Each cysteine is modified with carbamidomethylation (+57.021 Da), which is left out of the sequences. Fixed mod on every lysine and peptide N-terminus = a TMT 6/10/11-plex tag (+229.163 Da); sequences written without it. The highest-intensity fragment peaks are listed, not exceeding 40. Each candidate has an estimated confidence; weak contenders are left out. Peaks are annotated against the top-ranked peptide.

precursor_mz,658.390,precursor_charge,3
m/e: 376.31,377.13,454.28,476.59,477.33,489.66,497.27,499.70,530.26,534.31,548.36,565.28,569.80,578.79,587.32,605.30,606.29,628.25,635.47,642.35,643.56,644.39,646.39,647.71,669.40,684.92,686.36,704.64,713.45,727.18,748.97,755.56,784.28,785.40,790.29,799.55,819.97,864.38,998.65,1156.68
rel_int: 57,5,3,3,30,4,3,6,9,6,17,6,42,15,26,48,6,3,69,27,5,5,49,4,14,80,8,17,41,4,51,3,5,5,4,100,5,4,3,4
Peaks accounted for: 376.31 y1; 477.33 y2; 548.36 y3; 605.30 y4; 642.35 b4; 998.65 b7; 499.70 b7(2+); 1156.68 b9; 578.79 b9(2+); 635.47 b10(2+); 684.92 b11(2+); 713.45 b12(2+); 748.97 b13(2+); 799.55 b14(2+); 530.26 y3-18; 587.32 y4-18; 686.36 y5-18; 454.28 b2-18; 534.31 b8-18(2+); 569.80 b9-18(2+); 704.64 b12-18(2+) or y5; 377.13 y1+i; 606.29 y4+i
Best match: ELGIPCVSALVGATK
Certainty: 99%
Modified residues: only the fixed ones
Elemental formula: C82[13C]8H155N19[15N]2O25S
Explained intensity: 84%
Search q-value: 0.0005
Residues whose order the peaks leave open: E1-I4, P5-V7, S8-A9

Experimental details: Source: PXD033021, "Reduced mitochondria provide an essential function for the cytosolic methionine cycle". The sample analysed here came from Paratrimastix pyriformis. Proteins were subjected to digestion with trypsin. The measurements used Orbitrap Fusion as the mass spectrometer and CID for fragmentation. Fragment tolerance: 0.5 m/z.